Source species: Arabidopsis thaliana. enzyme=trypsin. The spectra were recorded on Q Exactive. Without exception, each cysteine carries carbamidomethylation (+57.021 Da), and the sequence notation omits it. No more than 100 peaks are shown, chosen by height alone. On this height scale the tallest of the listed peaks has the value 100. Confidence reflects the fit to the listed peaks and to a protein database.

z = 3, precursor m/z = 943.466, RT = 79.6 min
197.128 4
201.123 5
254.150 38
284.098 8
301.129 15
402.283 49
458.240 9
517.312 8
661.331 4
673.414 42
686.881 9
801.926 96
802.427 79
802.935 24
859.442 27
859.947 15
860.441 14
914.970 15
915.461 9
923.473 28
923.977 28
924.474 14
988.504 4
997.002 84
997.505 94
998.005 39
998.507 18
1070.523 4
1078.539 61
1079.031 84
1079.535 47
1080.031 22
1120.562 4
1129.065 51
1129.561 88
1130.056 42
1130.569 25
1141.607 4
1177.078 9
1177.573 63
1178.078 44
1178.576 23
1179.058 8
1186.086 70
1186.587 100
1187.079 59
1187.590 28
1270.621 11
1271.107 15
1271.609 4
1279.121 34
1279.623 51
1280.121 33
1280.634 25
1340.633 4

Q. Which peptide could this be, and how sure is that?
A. ASIWNTYFQDTETIEQIDRDVKR
Posterior probability: 99%
Competing matches: none found

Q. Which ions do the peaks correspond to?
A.
402.283  y3
517.312  y4
673.414  y5
686.881  y11++
801.926  y13++
859.442  y14++
923.473  y15++
997.002  y16++
1078.539  y17++
1129.065  y18++
1186.086  y19++
1279.121  y20++
458.240  b4
1141.607  y9-NH3
914.970  y15-NH3++
988.504  y16-NH3++
1120.562  y18-NH3++
1177.078  y19-H2O++
1177.573  y19-NH3++
1270.621  y20-NH3++
254.150  b3-H2O
201.123  internal SI
301.129  internal WN
802.427  y13++ 13C
802.935  y13++ 13C2
859.947  y14++ 13C
860.441  y14++ 13C2
923.977  y15++ 13C
924.474  y15++ 13C2
997.505  y16++ 13C
998.005  y16++ 13C2
998.507  y16++ 13C3
1129.561  y18++ 13C
1130.056  y18++ 13C2
1178.078  y19-NH3++ 13C
1178.576  y19-NH3++ 13C2
1186.587  y19++ 13C
1187.079  y19++ 13C2
1187.590  y19++ 13C3
1279.623  y20++ 13C
1280.121  y20++ 13C2

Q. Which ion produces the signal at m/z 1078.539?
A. Peak at m/z 1078.539, assigned y17++: the last 17 residues (YFQDTETIEQIDRDVKR), charge 2+.

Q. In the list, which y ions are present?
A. y3, y4, y5, y11, y13, y14, y15, y16, y17, y18, y19 and y20.

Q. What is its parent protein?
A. Rab-GAP TBC domain-containing protein (C24_LOCUS440, A0A5S9SKZ1), residues 210 to 232; number of other genes with the same peptide: 5.

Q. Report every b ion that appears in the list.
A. b4.